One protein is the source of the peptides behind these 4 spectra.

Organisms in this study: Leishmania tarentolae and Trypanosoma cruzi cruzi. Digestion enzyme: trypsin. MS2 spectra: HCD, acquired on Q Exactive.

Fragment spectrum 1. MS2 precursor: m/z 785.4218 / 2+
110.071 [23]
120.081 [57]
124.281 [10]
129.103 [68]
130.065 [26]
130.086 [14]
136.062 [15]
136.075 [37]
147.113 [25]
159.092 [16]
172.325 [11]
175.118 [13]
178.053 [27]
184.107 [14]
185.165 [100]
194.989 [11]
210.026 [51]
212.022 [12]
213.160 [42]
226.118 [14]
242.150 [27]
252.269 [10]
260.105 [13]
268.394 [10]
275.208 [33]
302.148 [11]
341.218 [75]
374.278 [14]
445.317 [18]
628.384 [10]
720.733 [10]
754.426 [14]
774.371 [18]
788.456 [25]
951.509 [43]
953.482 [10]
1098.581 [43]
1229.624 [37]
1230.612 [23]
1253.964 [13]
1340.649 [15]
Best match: VLQMFYDDLAVKK
Probability correct: 0.99
Matched peaks: 147.113 y1 | 275.208 y2 | 374.278 y3 | 445.317 y4 | 788.456 y7 | 951.509 y8 | 1098.581 y9 | 1229.624 y10 | 213.160 b2 | 341.218 b3 | 129.103 y1-18 | 130.086 y1-17 | 1340.649 y11-17 | 185.165 a2 | 242.150 internal LQ | 260.105 internal QM | 120.081 F immonium | 136.075 Y immonium

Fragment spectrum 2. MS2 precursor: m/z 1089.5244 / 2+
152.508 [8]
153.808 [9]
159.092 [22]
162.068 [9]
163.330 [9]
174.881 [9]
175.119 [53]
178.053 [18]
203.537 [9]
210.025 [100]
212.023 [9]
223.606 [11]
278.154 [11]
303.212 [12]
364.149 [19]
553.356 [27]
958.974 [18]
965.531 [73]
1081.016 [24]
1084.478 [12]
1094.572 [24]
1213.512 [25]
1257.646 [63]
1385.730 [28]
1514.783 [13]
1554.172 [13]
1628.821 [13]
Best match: FDTWNEKYEPWEHLKR
Probability correct: 0.99
Matched peaks: 175.119 y1 | 303.212 y2 | 553.356 y4 | 965.531 y7 | 1094.572 y8 | 1257.646 y9 | 1385.730 y10 | 1514.783 y11 | 1628.821 y12 | 364.149 b3 | 1084.478 b8 | 1213.512 b9 | 1081.016 prec-17^2+ | 159.092 W immonium

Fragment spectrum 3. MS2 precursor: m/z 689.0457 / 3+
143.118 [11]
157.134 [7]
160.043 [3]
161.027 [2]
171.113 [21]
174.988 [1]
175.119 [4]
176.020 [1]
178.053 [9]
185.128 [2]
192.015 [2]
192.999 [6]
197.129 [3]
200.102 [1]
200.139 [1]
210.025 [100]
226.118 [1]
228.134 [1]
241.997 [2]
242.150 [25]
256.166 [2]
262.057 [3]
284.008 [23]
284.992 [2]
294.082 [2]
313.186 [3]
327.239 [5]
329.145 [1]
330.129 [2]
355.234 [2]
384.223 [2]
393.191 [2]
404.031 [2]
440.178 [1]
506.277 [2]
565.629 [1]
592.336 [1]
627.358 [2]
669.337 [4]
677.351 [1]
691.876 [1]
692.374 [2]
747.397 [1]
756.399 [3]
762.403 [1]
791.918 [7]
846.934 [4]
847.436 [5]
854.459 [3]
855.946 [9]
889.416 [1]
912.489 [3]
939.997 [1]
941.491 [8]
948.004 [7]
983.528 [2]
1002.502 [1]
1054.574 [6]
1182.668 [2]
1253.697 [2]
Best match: VAAIQAEEAKLSGKYISMR
Probability correct: 0.99
Matched peaks: 175.119 y1 | 393.191 y3 | 506.277 y4 | 669.337 y5 | 854.459 y7 | 941.491 y8 | 1054.574 y9 | 1182.668 y10 | 1253.697 y11 | 627.358 y11^2+ | 691.876 y12^2+ | 756.399 y13^2+ | 791.918 y14^2+ | 855.946 y15^2+ | 912.489 y16^2+ | 948.004 y17^2+ | 983.528 y18^2+ | 171.113 b2 | 242.150 b3 | 355.234 b4 | 747.397 y13-18^2+ | 846.934 y15-18^2+ | 847.436 y15-17^2+ | 143.118 a2 | 327.239 a4 | 157.134 internal AI-28 | 185.128 internal AI | 200.102 internal QA | 200.139 internal AK | 256.166 internal AAI | 313.186 internal AIQ | 329.145 internal QAE | 330.129 internal AEE | 384.223 internal AAIQ | 692.374 y12^2+ M+1

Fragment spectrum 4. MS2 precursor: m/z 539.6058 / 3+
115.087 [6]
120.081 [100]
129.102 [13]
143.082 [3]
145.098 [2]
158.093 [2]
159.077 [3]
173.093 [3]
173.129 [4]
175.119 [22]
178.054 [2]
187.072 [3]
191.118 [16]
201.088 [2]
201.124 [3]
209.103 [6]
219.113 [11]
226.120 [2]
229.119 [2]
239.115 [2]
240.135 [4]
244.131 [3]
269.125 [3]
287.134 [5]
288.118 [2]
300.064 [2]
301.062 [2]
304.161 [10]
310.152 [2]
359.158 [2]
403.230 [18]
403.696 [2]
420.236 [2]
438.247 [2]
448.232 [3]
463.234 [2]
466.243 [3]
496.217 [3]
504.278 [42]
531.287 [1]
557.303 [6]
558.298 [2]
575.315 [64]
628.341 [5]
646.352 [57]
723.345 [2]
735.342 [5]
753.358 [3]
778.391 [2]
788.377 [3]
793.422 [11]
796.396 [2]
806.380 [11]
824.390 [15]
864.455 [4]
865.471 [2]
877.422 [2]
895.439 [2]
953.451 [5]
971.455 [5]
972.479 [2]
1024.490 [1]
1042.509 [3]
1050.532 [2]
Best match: EKAHTGEAFAATVER
Probability correct: 0.99
Matched peaks: 175.119 y1 | 304.161 y2 | 403.230 y3 | 504.278 y4 | 575.315 y5 | 646.352 y6 | 793.422 y7 | 864.455 y8 | 1050.532 y10 | 466.243 b4 | 753.358 b7 | 824.390 b8 | 971.455 b9 | 158.093 y1-17 | 287.134 y2-17 | 244.131 y4-17^2+ | 557.303 y5-18 | 628.341 y6-18 | 240.135 b2-18 | 448.232 b4-18 | 735.342 b7-18 | 806.380 b8-18 | 403.696 b8-18^2+ | 953.451 b9-18 | 1024.490 b10-18 | 438.247 a4 | 796.396 a8 | 115.087 internal AA-28 | 143.082 internal AA | 145.098 internal AT-28 | 159.077 internal TG | 173.093 internal AT | 173.129 internal TV-28 | 187.072 internal GE | 191.118 internal AF-28 | 201.088 internal EA | 201.124 internal TV | 209.103 internal AH | 219.113 internal AF | 229.119 internal VE | 239.115 internal HT | 288.118 internal TGE | 310.152 internal AHT | 359.158 internal TGEA | 120.081 F immonium

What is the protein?
Uncharacterized protein (LtaPh_1500700, A0A640KBX9, Leishmania tarentolae).

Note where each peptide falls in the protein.
FDTWNEKYEPWEHLKR (21-36), VLQMFYDDLAVKK (146-158), VAAIQAEEAKLSGKYISMR (160-178), EKAHTGEAFAATVER (209-223).

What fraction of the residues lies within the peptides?
Covered residues: 63/320 (20%).